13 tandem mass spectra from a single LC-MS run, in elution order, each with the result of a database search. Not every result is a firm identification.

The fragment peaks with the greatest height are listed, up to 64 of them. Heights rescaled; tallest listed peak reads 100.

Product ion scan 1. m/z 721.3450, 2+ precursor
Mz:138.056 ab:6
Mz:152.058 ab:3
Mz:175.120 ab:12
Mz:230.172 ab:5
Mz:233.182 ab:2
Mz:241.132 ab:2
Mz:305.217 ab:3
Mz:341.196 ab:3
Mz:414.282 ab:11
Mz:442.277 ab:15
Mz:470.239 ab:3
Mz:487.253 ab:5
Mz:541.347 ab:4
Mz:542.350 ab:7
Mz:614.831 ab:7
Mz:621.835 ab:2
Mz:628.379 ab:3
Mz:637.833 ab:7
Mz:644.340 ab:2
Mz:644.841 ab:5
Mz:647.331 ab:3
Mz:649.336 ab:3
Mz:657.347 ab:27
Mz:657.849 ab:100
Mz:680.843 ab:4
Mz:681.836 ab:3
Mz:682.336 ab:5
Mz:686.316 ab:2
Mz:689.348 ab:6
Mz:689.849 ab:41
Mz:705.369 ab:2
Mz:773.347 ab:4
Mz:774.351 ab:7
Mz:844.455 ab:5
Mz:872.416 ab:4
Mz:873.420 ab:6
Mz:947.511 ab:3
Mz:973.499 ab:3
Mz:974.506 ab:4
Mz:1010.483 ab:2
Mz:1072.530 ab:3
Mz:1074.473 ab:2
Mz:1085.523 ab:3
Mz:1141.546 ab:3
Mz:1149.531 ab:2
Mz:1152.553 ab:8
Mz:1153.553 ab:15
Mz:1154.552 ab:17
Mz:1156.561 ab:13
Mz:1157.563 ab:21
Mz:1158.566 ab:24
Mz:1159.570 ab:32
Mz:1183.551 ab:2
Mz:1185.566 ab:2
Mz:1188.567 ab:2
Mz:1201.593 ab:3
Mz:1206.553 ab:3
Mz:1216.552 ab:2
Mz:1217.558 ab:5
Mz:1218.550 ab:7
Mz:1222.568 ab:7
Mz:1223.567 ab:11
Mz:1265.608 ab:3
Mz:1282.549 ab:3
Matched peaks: 175.120 is y1 +R, 442.277 is b1 +(tmtpro)-H, 541.347 is b2 +V, 628.379 is b3 +S, 844.455 is b5 +SE, 973.499 is b6 +E, 487.253 is b6^2, 414.282 is a1, 689.348 is precursor-CH4SO^2, 305.217 is whole tag
Potential peptides:
  (tmtpro)-HVSSEEM(ox)M(ox)R: probable
Measured neutral mass: 1440.675 Da

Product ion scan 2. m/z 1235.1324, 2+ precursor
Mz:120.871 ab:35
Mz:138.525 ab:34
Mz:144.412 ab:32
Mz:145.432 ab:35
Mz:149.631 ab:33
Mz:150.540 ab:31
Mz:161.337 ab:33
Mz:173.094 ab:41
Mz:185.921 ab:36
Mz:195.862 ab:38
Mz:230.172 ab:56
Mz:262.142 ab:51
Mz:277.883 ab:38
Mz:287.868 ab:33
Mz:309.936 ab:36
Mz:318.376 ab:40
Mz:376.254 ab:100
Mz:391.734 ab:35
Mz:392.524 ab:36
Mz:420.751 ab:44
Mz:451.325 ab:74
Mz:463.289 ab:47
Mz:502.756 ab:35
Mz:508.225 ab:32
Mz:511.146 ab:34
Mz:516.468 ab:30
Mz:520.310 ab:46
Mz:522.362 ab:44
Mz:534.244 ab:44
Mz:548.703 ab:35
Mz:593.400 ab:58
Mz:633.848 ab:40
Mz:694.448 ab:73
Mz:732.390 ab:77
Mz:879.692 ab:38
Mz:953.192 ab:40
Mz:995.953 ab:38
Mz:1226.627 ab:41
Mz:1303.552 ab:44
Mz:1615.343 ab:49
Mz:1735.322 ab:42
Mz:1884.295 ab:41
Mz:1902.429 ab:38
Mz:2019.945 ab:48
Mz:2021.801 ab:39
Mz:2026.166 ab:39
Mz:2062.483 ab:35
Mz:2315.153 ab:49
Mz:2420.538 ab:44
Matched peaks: 451.325 is y1 +K(tmtpro), 522.362 is y2 +A, 593.400 is y3 +A, 694.448 is y4 +T, 376.254 is b1 +(tmtpro)-A, 463.289 is b2 +S, 520.310 is b3 +G, 732.390 is b5 +PD, 1226.627 is precursor-NH3^2
Potential peptides:
  (tmtpro)-ASGPDSENSETSTHATAAK(tmtpro): probable
Measured neutral mass: 2468.250 Da

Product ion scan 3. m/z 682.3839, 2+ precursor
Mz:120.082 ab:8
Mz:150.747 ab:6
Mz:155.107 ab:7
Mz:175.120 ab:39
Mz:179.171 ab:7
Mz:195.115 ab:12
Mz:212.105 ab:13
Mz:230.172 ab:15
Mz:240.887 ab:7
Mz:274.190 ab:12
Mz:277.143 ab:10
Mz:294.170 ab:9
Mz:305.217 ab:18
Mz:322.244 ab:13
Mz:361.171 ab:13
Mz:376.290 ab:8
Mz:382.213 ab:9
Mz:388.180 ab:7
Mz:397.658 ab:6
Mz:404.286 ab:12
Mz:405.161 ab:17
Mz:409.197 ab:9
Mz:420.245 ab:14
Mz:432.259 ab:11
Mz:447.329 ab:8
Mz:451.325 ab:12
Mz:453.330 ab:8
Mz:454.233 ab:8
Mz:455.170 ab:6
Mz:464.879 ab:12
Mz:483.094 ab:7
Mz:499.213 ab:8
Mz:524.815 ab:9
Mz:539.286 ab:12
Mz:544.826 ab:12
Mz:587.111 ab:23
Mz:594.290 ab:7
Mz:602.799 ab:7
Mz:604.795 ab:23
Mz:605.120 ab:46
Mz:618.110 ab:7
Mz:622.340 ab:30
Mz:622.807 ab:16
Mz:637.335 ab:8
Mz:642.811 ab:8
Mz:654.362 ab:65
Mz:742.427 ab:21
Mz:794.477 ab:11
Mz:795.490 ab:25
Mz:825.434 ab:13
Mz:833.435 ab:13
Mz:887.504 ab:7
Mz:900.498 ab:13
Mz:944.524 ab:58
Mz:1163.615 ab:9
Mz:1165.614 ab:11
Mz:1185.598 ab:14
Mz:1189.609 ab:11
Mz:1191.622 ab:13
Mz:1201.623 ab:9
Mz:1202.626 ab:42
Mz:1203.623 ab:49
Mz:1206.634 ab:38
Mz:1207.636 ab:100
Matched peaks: 175.120 is y1 +R, 274.190 is y2 +V, 432.259 is y4 +AS, 742.427 is y7 +PNV, 944.524 is y9 +TT, 420.245 is b1 +(tmtpro)-D, 622.340 is b3 +TT, 833.435 is b5 +PN, 305.217 is whole tag
Potential peptides:
  (tmtpro)-DTTPNVASVR: confident
Measured neutral mass: 1362.753 Da

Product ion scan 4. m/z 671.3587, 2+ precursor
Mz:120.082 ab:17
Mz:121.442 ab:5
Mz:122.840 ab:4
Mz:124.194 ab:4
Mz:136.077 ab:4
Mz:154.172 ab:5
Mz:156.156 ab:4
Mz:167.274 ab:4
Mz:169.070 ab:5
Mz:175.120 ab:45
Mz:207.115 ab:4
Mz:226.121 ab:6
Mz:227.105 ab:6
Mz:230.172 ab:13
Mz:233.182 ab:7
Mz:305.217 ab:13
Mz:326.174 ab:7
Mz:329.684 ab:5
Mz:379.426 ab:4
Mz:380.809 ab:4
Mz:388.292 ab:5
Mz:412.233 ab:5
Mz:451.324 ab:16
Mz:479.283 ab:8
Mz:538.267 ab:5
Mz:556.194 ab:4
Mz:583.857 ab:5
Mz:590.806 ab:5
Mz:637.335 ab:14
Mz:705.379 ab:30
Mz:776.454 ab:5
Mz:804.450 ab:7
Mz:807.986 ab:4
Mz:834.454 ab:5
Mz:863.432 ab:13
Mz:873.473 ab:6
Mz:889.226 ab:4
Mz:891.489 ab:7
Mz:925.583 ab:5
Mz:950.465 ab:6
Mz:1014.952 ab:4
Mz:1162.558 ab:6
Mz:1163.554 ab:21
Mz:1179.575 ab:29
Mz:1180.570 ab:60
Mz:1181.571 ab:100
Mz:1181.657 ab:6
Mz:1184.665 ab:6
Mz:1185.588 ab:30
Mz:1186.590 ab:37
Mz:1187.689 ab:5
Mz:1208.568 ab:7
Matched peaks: 175.120 is y1 +R, 538.267 is y4 +SFE, 637.335 is y5 +V, 863.432 is y7 +PE, 950.465 is y8 +S, 479.283 is b2 +(tmtpro)-SS, 705.379 is b4 +PE, 804.450 is b5 +V, 891.489 is b6 +S, 873.473 is b6-H2O, 776.454 is a5, 326.174 is internal PEV, 120.082 is imm. F, 305.217 is whole tag
Potential peptides:
  (tmtpro)-SSPEVSFER: confident
Measured neutral mass: 1340.703 Da

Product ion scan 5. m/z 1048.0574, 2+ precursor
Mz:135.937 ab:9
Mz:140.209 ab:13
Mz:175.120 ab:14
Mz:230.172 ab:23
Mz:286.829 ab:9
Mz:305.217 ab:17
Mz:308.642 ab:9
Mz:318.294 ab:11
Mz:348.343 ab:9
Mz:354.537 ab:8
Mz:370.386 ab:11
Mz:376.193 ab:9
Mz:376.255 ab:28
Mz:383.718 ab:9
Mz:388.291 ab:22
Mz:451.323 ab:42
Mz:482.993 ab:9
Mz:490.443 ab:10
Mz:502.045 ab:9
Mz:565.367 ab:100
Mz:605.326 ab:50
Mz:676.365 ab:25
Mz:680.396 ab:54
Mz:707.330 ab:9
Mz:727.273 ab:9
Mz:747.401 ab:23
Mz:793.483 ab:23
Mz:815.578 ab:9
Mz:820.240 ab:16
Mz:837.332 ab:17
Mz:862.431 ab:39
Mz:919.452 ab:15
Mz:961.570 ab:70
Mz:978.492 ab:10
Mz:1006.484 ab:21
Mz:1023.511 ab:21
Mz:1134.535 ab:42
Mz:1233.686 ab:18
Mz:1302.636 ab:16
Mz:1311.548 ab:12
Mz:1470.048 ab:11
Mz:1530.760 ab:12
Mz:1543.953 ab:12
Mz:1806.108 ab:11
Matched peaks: 451.323 is y1 +K(tmtpro), 565.367 is y2 +N, 680.396 is y3 +D, 793.483 is y4 +L, 961.570 is y6 +PA, 1233.686 is y9 +GSQ, 376.255 is b1 +(tmtpro)-A, 605.326 is b4 +GGD, 676.365 is b5 +A, 747.401 is b6 +A, 862.431 is b7 +D, 919.452 is b8 +G, 1006.484 is b9 +S, 1134.535 is b10 +Q, 1302.636 is b12 +PA, 1530.760 is b14 +LD, 978.492 is a9, 305.217 is whole tag
Potential peptides:
  (tmtpro)-AGGDAADGSQPALDNK(tmtpro): confident
Measured neutral mass: 2094.100 Da

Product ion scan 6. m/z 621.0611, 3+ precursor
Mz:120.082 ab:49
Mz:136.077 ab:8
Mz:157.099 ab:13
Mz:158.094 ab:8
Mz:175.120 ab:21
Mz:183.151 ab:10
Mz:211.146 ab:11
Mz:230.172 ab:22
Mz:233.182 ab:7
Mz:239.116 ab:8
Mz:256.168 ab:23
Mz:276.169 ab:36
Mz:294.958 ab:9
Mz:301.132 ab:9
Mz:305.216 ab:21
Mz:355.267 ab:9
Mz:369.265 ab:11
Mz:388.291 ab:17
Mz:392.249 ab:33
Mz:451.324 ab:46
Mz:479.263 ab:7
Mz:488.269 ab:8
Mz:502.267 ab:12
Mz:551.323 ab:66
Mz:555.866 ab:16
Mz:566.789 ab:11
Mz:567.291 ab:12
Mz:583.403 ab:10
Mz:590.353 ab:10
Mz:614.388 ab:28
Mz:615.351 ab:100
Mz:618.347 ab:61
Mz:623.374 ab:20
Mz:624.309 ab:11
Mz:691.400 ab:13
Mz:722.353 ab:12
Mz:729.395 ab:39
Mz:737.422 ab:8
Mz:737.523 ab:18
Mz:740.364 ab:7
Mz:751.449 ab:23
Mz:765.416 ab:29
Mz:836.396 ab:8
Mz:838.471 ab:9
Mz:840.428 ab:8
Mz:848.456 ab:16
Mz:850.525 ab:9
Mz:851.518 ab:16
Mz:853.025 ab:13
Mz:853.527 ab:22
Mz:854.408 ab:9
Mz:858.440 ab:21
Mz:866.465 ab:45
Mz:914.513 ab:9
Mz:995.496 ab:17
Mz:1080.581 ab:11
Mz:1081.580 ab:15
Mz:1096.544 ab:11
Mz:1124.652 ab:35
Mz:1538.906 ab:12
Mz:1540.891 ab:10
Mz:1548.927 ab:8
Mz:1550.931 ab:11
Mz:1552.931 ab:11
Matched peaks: 451.324 is y1 +K(tmtpro), 614.388 is y2 +Y, 751.449 is y3 +H, 914.513 is y4 +Y, 1124.652 is y6 +PL, 737.523 is b1 +(tmtpro)-K(tmtpro), 369.265 is b1^2, 555.866 is b4^2 +PLY, 136.077 is imm. Y, 305.216 is whole tag
Potential peptides:
  (tmtpro)-K(tmtpro)PLYHYK(tmtpro): confident
Measured neutral mass: 1860.161 Da
Another precursor seems to contribute: (tmtpro)-SPEFTHENPLETR (3+, m/z 620.99): 175.120 is y1, 276.169 is y2, 615.351 is y5, 618.347 is b3, 729.395 is y6, 765.416 is b4, 858.440 is y7, 866.465 is b5, 995.496 is y8, 1096.544 is y9

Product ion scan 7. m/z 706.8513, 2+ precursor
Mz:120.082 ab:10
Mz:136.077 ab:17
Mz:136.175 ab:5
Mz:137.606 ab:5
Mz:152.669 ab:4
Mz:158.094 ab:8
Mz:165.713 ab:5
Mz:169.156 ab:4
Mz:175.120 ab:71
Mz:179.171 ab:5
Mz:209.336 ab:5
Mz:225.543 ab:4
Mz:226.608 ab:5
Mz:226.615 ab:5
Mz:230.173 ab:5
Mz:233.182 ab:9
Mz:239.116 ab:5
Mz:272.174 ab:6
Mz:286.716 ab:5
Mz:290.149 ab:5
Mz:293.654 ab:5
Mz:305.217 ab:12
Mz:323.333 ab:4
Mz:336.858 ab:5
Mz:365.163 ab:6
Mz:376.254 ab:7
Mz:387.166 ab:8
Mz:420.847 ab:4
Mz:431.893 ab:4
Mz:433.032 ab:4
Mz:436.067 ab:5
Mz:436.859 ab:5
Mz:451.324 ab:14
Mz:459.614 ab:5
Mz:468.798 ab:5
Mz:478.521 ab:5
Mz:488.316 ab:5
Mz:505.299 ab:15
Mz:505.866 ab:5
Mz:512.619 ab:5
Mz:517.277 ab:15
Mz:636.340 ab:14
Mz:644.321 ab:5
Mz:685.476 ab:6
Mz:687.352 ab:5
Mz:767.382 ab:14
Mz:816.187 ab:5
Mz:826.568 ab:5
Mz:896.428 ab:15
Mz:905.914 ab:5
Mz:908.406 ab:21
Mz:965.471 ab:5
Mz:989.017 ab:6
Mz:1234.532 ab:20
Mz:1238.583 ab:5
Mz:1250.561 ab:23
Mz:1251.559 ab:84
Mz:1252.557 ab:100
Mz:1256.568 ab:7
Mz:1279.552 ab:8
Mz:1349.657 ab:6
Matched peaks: 175.120 is y1 +R, 290.149 is y2 +D, 517.277 is y4 +LN, 908.406 is y7 +MME, 376.254 is b1 +(tmtpro)-A, 505.299 is b2 +E, 636.340 is b3 +M, 767.382 is b4 +M, 896.428 is b5 +E, 1238.583 is b8 +LND, 158.094 is y1-NH3, 387.166 is y3-NH3, 305.217 is whole tag
Potential peptides:
  (tmtpro)-AEMMELNDR: confident
Measured neutral mass: 1411.688 Da

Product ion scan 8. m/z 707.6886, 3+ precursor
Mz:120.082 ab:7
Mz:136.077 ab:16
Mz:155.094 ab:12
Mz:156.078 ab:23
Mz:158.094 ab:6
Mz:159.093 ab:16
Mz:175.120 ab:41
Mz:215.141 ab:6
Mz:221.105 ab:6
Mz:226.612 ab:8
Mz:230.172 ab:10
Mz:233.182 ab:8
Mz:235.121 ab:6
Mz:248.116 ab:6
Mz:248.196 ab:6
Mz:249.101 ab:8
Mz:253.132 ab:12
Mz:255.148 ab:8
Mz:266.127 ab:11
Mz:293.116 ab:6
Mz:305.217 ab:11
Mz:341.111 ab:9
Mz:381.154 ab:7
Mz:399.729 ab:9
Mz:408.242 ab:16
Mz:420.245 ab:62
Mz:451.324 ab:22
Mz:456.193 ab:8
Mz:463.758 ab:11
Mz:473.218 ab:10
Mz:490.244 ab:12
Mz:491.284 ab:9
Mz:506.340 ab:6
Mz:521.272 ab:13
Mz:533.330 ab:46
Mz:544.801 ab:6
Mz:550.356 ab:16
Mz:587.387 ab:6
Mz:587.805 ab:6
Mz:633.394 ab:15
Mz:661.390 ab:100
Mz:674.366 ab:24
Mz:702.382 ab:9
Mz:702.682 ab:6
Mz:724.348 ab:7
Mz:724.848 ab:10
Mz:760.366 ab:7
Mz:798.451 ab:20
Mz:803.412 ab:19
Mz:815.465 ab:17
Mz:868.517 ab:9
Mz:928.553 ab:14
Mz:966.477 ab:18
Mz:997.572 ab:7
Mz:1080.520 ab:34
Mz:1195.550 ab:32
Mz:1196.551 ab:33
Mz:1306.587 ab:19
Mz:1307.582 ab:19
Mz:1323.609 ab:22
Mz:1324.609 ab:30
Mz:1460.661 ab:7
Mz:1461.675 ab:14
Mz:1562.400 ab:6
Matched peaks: 175.120 is y1 +R, 490.244 is y3 +WE, 674.366 is y5 +AI, 803.412 is y6 +E, 966.477 is y7 +Y, 1080.520 is y8 +N, 1195.550 is y9 +D, 1323.609 is y10 +Q, 1460.661 is y11 +H, 420.245 is b1 +(tmtpro)-D, 533.330 is b2 +I, 661.390 is b3 +Q, 798.451 is b4 +H, 399.729 is b4^2, 463.758 is b5^2 +Q, 521.272 is b6^2 +D, 724.348 is b9^2 +NYE, 158.094 is y1-NH3, 473.218 is y3-NH3, 1306.587 is y10-NH3, 633.394 is a3, 266.127 is internal QH, 293.116 is internal YE, 381.154 is internal HQD, 136.077 is imm. Y, 159.093 is imm. W, 305.217 is whole tag, 724.848 is b9^2 M+1, 1196.551 is y9 M+1, 1307.582 is y10-NH3 M+1, 1324.609 is y10 M+1
Potential peptides:
  (tmtpro)-DIQHQDNYEAIWER: confident
Measured neutral mass: 2120.044 Da

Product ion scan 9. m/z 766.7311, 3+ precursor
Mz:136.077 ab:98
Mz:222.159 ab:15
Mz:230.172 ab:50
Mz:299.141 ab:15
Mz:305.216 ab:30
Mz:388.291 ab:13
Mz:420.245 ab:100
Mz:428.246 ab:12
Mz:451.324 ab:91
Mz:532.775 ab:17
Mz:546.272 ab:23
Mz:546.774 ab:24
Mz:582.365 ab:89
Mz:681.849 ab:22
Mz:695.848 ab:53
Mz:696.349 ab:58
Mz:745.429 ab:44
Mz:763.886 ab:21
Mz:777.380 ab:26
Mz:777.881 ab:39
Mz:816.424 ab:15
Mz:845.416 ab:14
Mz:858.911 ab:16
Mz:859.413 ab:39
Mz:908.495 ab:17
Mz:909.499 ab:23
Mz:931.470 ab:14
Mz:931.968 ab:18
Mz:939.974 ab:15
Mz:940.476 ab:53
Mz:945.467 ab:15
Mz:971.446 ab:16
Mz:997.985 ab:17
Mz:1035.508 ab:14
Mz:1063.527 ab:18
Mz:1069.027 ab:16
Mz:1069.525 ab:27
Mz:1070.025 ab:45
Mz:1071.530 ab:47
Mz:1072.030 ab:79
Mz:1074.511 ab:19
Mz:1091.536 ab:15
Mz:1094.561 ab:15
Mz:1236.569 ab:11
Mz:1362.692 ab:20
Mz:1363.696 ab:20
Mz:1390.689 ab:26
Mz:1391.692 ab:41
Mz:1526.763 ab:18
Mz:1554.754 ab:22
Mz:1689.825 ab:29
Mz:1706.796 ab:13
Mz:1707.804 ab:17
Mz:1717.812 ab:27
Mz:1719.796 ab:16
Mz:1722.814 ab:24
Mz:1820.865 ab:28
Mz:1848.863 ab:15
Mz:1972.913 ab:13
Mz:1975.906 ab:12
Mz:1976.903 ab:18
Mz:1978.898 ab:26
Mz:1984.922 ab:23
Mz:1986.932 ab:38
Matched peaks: 451.324 is y1 +K(tmtpro), 582.365 is y2 +M, 745.429 is y3 +Y, 908.495 is y4 +Y, 1094.561 is y6 +GE, 939.974 is y12^2, 420.245 is b1 +(tmtpro)-D, 1091.536 is b6, 546.272 is b6^2, 1390.689 is b9 +LGE, 695.848 is b9^2, 777.380 is b10^2 +Y, 858.911 is b11^2 +Y, 816.424 is b4-NH3, 945.467 is b5-NH3, 1074.511 is b6-NH3, 1362.692 is a9, 136.077 is imm. Y, 305.216 is whole tag, 546.774 is b6^2 M+1, 696.349 is b9^2 M+1, 777.881 is b10^2 M+1, 1363.696 is a9 M+1, 1391.692 is b9 M+1
Potential peptides:
  (tmtpro)-DQREEELGEYYMK(tmtpro): confident
Measured neutral mass: 2297.171 Da

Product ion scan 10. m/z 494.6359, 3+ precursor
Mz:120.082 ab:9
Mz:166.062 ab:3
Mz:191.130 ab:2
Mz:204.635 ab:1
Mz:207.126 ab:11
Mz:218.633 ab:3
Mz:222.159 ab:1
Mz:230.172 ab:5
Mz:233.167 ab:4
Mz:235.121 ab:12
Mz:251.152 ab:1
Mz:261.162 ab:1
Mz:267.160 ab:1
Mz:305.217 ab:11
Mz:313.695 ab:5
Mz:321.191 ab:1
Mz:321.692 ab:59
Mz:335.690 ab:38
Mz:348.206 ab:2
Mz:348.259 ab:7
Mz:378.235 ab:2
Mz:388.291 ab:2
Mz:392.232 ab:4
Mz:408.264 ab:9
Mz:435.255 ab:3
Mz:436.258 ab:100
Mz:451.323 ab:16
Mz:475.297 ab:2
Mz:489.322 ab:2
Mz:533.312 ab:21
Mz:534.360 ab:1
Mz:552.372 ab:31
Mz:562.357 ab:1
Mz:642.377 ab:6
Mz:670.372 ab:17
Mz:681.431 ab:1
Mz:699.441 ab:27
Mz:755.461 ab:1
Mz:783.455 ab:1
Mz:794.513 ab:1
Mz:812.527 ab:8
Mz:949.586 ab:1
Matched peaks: 451.323 is y1 +K(tmtpro), 552.372 is y2 +T, 699.441 is y3 +F, 812.527 is y4 +L, 949.586 is y5 +H, 475.297 is y5^2, 436.258 is b1 +(tmtpro)-M, 533.312 is b2 +P, 670.372 is b3 +H, 335.690 is b3^2, 783.455 is b4 +L, 392.232 is b4^2, 534.360 is y2-H2O, 681.431 is y3-H2O, 794.513 is y4-H2O, 408.264 is a1, 642.377 is a3, 755.461 is a4, 207.126 is internal PH-CO, 233.167 is internal LF-CO, 235.121 is internal PH, 251.152 is internal HL, 261.162 is internal LF, 348.206 is internal PHL, 120.082 is imm. F, 305.217 is whole tag
Potential peptides:
  (tmtpro)-MPHLFTK(tmtpro): confident
Measured neutral mass: 1480.886 Da

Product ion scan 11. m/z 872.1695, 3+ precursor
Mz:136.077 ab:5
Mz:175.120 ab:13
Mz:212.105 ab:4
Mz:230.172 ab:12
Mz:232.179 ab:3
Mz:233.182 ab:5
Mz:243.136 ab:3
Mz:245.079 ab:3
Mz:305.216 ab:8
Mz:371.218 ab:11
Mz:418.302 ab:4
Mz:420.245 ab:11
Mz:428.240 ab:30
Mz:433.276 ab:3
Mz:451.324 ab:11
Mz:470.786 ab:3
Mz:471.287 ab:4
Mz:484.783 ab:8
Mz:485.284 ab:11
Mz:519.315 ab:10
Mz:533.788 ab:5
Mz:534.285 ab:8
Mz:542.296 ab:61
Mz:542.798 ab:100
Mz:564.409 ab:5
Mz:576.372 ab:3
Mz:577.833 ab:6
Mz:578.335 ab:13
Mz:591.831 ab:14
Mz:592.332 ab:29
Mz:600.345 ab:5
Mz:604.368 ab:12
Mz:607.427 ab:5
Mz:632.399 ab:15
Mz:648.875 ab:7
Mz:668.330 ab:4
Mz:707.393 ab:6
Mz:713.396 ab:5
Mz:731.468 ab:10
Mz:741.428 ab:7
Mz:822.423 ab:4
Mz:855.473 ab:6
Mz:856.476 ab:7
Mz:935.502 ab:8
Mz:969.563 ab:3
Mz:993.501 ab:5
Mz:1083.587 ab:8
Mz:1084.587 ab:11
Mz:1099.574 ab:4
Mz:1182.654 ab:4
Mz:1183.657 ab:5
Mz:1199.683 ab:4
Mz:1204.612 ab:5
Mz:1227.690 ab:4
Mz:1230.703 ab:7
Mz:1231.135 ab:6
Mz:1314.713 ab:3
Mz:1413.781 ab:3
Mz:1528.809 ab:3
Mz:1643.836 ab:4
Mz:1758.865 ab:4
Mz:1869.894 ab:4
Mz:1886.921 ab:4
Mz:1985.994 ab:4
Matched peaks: 451.324 is y1 +K(tmtpro), 564.409 is y2 +L, 433.276 is b1 +(tmtpro)-Q, 305.216 is whole tag
Potential peptides:
  (tmtpro)-QEEELQAK(tmtpro)DEELLK(tmtpro): possible
Measured neutral mass: 2613.487 Da

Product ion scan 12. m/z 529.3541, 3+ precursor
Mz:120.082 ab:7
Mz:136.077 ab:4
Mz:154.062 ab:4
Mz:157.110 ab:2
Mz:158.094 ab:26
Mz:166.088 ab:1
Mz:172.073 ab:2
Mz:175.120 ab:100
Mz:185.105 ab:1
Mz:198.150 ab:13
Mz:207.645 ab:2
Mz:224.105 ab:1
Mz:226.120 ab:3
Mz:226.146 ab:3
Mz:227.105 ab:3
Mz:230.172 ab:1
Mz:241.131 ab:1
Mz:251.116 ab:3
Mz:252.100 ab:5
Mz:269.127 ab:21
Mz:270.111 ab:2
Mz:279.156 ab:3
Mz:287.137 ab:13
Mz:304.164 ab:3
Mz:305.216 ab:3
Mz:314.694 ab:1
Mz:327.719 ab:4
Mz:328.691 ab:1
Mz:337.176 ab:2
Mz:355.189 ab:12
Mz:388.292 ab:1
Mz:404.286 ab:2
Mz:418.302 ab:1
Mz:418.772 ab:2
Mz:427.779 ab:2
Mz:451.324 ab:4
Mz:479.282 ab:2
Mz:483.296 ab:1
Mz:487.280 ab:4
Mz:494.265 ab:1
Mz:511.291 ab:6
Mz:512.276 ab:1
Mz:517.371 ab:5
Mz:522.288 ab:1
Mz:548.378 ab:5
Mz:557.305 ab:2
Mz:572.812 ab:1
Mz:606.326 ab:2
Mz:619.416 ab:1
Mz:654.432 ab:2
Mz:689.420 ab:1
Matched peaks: 451.324 is y1 +K(tmtpro), 548.378 is y2 +P, 619.416 is y3 +A, 404.286 is b1 +(tmtpro)-V, 517.371 is b2 +I, 654.432 is b3 +H, 327.719 is b3^2, 427.779 is b5^2 +LS, 418.772 is b5-H2O^2, 305.216 is whole tag
Potential peptides:
  (tmtpro)-VIHLSLAPK(tmtpro): probable
Measured neutral mass: 1585.040 Da

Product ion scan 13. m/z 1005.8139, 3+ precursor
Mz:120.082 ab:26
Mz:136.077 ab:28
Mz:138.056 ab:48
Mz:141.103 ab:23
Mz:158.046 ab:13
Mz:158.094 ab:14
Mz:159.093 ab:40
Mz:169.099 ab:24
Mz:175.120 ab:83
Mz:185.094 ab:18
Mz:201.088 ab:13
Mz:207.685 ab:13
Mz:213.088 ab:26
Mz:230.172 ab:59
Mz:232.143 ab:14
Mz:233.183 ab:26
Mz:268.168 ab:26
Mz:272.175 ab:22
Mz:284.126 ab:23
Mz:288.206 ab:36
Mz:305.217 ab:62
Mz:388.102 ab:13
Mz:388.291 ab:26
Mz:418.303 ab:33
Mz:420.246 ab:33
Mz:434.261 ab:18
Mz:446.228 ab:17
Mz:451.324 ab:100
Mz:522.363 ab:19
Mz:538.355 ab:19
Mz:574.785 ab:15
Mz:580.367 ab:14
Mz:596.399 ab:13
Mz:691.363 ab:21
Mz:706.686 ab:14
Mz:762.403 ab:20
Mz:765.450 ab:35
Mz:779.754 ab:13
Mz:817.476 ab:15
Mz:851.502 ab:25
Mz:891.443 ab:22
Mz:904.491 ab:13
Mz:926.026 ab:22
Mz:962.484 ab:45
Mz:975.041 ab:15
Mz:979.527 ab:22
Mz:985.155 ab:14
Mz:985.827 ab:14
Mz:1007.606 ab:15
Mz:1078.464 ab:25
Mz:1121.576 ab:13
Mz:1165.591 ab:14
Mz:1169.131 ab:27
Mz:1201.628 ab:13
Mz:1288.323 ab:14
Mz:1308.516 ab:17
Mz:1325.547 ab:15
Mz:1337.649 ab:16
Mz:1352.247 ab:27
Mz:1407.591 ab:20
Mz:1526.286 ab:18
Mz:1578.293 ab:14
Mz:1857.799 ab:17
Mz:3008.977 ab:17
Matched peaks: 451.324 is y1 +K(tmtpro), 580.367 is y2 +E, 765.450 is y4 +GQ, 420.246 is b1 +(tmtpro)-D, 691.363 is b4 +AAE, 762.403 is b5 +A, 891.443 is b6 +E, 962.484 is b7 +A, 979.527 is y6-CH4SO, 159.093 is imm. W, 305.217 is whole tag
Potential peptides:
  (tmtpro)-DAAEAEAWMGEQELHMM(ox)GQEK(tmtpro): possible
  (tmtpro)-DAAEAEAWMGEQELHM(ox)MGQEK(tmtpro): unlikely
  (tmtpro)-DAAEAEAWM(ox)GEQELHMMGQEK(tmtpro): unlikely
These differ only in where the modification sits.
Measured neutral mass: 3014.420 Da

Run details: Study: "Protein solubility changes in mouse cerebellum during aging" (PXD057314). Sample source (organism): Mus musculus. Digestion of the proteins employed trypsin. The instrument in this experiment was Orbitrap Exploris 480; ions were fragmented by HCD.